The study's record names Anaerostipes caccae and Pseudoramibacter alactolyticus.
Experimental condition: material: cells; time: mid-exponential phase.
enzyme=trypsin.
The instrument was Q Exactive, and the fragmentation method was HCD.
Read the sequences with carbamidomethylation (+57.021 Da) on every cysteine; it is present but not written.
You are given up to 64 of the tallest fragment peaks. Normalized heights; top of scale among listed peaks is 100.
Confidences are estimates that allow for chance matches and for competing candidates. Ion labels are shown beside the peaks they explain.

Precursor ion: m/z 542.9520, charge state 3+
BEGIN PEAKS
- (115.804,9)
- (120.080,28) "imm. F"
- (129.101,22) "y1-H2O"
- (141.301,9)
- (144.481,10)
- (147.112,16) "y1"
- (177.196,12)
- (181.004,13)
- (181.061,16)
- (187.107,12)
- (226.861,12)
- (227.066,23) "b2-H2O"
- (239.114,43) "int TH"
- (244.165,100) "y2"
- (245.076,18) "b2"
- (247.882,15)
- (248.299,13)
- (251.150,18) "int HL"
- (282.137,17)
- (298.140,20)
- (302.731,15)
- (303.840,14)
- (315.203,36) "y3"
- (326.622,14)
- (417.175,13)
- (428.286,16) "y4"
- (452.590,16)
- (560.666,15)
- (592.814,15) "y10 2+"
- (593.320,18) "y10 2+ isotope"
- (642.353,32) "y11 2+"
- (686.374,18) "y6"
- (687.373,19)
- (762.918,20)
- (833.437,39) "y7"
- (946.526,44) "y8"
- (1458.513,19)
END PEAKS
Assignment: EDVVTHLFEEIAPK, confident, 99%
Modifications: none; Molecular formula: C74H115N17O24; Theoretical neutral mass: 1625.8301 Da; Bonds covered: 10 of 13; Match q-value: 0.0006; Source protein: Large ribosomal subunit protein bL17 (rplQ, E6MHJ6); Protein positions: 70-83; Order taken from the database: E1-D2, T5-H6